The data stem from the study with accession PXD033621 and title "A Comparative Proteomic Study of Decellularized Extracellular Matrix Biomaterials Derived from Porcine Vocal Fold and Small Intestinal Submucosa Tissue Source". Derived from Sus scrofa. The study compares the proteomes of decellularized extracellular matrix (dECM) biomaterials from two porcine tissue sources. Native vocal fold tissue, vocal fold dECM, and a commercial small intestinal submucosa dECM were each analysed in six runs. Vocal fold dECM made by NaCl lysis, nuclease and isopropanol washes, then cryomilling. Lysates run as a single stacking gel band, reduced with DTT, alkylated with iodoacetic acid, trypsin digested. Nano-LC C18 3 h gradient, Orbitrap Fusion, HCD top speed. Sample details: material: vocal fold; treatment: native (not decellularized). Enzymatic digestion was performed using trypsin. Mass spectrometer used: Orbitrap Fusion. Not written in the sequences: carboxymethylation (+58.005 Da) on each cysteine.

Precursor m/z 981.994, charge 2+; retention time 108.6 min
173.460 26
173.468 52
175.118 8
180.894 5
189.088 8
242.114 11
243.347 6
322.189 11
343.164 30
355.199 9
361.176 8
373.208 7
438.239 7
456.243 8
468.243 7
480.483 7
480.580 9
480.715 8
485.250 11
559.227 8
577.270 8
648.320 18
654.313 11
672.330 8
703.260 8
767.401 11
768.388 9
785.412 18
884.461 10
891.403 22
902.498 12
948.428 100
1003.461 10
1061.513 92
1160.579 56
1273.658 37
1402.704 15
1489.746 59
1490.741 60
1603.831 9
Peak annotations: 175.12 y1, 322.19 y2, 485.25 y3, 648.32 y4, 891.40 y6, 948.43 y7, 1061.51 y8, 1160.58 y9, 1273.66 y10, 1402.70 y11, 1489.75 y12, 189.09 b2, 361.18 b4, 902.50 b9, 242.11 b3-H2O, 343.16 b4-H2O, 456.24 b5-H2O, 672.33 b7-H2O, 785.41 b8-H2O, 884.46 b9-H2O, 373.21 int(SATI), 1490.74 y12 13C
Potential peptides: {"TSATISELVIGNEYYFR": "99%"}
Mods: none
Share of listed intensity explained: 74%
Backbone bonds with an ion: 13 of 16
Order not shown by the fragments: T1-S2, A3-T4, N12-E13